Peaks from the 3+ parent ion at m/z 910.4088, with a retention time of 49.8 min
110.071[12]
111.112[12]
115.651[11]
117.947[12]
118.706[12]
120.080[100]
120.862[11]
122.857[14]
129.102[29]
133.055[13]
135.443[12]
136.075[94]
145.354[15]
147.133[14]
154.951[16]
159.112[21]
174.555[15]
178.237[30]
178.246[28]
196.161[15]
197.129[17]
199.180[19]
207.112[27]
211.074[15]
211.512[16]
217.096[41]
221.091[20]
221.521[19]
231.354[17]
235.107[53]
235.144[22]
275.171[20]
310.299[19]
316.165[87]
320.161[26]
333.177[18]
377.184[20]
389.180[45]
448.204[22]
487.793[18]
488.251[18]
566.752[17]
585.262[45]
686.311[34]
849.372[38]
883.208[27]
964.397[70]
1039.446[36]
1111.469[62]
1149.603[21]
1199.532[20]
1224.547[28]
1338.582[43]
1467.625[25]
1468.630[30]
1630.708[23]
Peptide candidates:
1) FSVYGVGFYNQENLFDYTHDEGK, confident, 99%
Precursor error: -1.3 ppm
Matched intensity: 59%
Bonds covered: 11 of 22
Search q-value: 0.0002
Neutral mass: 2728.205 Da
Order not shown by the fragments: F1-S2, V3-Q11, E21-K23
Peak annotations:
Imm-H 110.071
Imm-F 120.080
y1-H2O 129.102
Imm-Y 136.075
a2 207.112
b2-H2O 217.096
int(YG) 221.091
b2 235.107
b3-H2O 316.165
int(VYG) 320.161
y3 333.177
int(YGVG) 377.184
y4 448.204
y5 585.262
y6 686.311
y7 849.372
y8 964.397
y9 1111.469
y10 1224.547
y11 1338.582
y12 1467.625
y12 isotope 1468.630

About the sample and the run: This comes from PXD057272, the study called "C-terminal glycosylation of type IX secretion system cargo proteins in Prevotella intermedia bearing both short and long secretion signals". The sample derives from Prevotella intermedia ATCC 25611 = DSM 20706. Experimental condition: strain: ATCC 25611; medium: brain-heart infusion and tryptic soy broth with hemin, vitamin K and cysteine; time: 24 h growth. Digestion of the proteins employed trypsin. The instrument was Orbitrap Fusion Lumos, and the fragmentation method was HCD.